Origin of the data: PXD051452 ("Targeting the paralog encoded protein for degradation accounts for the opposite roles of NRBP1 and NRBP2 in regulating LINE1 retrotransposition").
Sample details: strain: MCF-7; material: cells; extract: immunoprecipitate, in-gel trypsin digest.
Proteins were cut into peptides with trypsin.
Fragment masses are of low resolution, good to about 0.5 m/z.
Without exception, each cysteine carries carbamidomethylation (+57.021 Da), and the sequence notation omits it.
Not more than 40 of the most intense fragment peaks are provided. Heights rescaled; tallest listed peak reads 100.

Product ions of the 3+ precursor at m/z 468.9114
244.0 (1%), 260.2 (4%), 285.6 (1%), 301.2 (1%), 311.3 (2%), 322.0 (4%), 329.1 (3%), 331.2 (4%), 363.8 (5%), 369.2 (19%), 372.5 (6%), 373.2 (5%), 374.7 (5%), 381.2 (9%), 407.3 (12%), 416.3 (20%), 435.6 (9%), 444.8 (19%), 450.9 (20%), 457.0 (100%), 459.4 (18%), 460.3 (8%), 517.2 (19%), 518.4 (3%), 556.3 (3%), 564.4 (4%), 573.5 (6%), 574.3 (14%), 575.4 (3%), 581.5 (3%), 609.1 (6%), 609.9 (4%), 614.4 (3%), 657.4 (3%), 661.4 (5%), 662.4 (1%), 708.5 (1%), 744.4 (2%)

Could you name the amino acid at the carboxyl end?
Arginine, R.

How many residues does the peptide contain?
Residue count: 15.

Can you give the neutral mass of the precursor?
1403.712 Da, from (m/z − 1.00728) × 3.

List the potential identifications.
SRPGTASSSGGSIAR[Methyl]
How sure: 0.90
Other contenders: none found

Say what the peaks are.
260.2 is y2; 329.1 is b7^2+; 331.2 is y7^2+; 374.7 is y8^2+; 381.2 is b4-NH3; 407.3 is b9-H2O^2+; 416.3 is b9^2+; 435.6 is b10-H2O^2+; 444.8 is b10^2+ or y10-H2O^2+; 460.3 is y4; 517.2 is y5 or b12^2+; 556.3 is y6-H2O; 573.5 is b13^2+; 574.3 is y6; 575.4 is y6 isotope; 581.5 is y13^2+; 657.4 is b7; 661.4 is y7; 662.4 is y7 isotope; 744.4 is b8

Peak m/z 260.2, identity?
The peak at m/z 260.2 belongs to y2, i.e. the last 2 residues (AR), charge 1+.